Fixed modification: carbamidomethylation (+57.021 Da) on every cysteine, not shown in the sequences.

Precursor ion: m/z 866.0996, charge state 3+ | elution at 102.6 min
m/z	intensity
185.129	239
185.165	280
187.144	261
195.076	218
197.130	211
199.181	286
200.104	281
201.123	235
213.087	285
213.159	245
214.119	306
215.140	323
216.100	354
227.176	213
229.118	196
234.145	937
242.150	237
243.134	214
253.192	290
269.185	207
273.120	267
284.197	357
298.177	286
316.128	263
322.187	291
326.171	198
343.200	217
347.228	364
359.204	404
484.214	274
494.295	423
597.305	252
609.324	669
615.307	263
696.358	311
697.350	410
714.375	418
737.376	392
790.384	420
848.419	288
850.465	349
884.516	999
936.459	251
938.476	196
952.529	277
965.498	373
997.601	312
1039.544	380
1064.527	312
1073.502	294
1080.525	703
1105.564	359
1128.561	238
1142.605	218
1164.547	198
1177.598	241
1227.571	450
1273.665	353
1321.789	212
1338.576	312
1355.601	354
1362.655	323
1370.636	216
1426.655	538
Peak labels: y2 at 234.145, y9 at 1080.525, y5 at 609.324, y12 at 1426.655, y10 at 1227.571, y4 at 494.295, b7 at 714.375, b7-NH3 at 697.350, y6 at 737.376, b10-H2O at 1039.544, y8 at 965.498, y3 at 347.228, y11 at 1355.601, internal-NT at 216.100, y7 at 850.465, y12-CH4SO at 1362.655, internal-TL at 215.140, y11-NH3 at 1338.576, b7-H2O at 696.358, internal-AQ at 200.104, internal-LV-CO at 185.165, b5-H2O at 484.214, b3 at 273.120, b6 at 615.307, internal-TL-CO at 187.144, b6-H2O at 597.305, internal-LV at 213.159, internal-LA at 185.129, internal-QL at 242.150, internal-LS at 201.123, internal-LE at 243.134, internal-TL-H2O at 197.130, internal-DL at 229.118, b9-H2O at 938.476
Leading candidate: SANTQLVLETLAQM(ox)DDLQDFLSK - near certain
Molecular formula: C111H182N28O41S
Monoisotopic mass: 2595.2738 Da
Mass error: +1.2 ppm
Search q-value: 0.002
Protein match: Inter-alpha-trypsin inhibitor heavy chain H2 (ITIH2, P19823)
Taxon: Homo sapiens
Neutral mass: 2595.277 Da
Specificity: one end was not made by the enzyme

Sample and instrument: The sample was taken from Homo sapiens. Peptides were produced with trypsin as the protease. The data come from Q Exactive HF.